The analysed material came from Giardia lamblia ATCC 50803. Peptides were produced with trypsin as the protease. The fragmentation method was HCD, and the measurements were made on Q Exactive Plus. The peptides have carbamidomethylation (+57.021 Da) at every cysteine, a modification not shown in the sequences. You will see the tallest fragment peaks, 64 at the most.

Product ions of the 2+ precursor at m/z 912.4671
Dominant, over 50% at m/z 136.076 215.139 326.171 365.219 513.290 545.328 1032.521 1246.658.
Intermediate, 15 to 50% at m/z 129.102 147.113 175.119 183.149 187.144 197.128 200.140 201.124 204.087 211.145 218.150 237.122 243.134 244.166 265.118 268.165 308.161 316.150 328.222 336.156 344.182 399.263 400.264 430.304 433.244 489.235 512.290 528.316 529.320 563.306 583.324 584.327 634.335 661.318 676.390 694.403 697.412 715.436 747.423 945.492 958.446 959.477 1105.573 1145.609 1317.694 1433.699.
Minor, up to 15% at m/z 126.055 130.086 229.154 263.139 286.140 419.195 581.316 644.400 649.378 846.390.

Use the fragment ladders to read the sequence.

Neutral mass 1822.920 Da (precursor m/z 912.4671, 2+).

y series (read from the C-terminus; start 19.018, water plus a proton):
y1 147.113: +128.095 = K
y ion 430.304: +283.191 = a gap (residues unknown)
y ion 545.328: +115.024 = tentatively D
y ion 644.400: +99.072 = V
y ion 715.436: +71.036 = A
y ion 945.492: +230.056 = tentatively D + D
y ion 1032.521: +87.029 = S
y ion 1145.609: +113.088 = L/I
y ion 1246.658: +101.049 = T
y ion 1317.694: +71.036 = A
Last y ion to MH+: 506.23 = a gap (residues unknown)

b series, read from the N-terminus, beginning at a proton (1.007):
b2 243.134: +242.127 = a gap that may be E + L/I, or K + N (this step gives no order)
b3 344.182: +101.048 = T

Across the two ladders, b 344.182 to the complement of y 1317.694: 163.06 = Y

Partial sequence: <242.127>TYATLS<230.056>AV<115.024><283.191>K. Any L could be I.

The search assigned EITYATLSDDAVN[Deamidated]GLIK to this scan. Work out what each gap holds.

242.127 = EI (calculated 242.127)
230.056 = DD (calculated 230.054)
115.024 = N[Deamidated] (calculated 115.027)
283.191 = GLI (calculated 283.190)
Calculated mass 1822.920 Da; observed 1822.920 Da.

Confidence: secure
Assigned peaks:
215.139 → a2
1032.521 → y10
545.328 → y5
136.076 → imm Y
1246.658 → y12
326.171 → b3-H2O
430.304 → y4
147.113 → y1
129.102 → y1-H2O
1317.694 → y13
1145.609 → y11
243.134 → b2
237.122 → int. TY-CO
661.318 → b6-H2O
945.492 → y9
344.182 → b3
265.118 → int. TY
489.235 → b4-H2O
336.156 → int. TYA
715.436 → y7
316.150 → int. LSD
201.124 → int. LS
130.086 → y1-NH3
286.140 → int. DAV
644.400 → y6